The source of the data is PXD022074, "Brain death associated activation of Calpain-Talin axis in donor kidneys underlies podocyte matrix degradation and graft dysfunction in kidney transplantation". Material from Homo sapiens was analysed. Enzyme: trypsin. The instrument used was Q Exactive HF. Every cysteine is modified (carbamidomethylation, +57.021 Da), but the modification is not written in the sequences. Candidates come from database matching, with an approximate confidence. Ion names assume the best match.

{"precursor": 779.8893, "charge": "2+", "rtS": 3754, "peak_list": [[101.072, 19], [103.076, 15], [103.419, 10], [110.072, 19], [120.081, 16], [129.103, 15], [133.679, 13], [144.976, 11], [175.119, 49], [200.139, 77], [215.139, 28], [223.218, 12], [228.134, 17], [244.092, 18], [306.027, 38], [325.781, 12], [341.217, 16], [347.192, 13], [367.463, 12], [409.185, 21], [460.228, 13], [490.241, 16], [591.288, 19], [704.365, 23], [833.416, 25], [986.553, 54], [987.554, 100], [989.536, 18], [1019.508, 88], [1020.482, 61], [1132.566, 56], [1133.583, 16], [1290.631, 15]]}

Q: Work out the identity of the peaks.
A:
- 175.119: y1
- 409.185: b6-H2O
- 490.241: y3
- 591.288: y4
- 704.365: y5
- 833.416: y6
- 1019.508: y7
- 1132.566: y8
- 1290.631: y10

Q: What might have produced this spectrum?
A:
#1 GGGPSALWEITWER (0.99)

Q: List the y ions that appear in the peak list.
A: y1, y3, y4, y5, y6, y7, y8 and y10.

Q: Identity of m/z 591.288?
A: m/z: 591.288 | Ion: y4 | Description: the last 4 residues (TWER), charge 1+

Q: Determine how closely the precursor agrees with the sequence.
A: The m/z should be 779.8861 in theory, so the error is +4.1 ppm.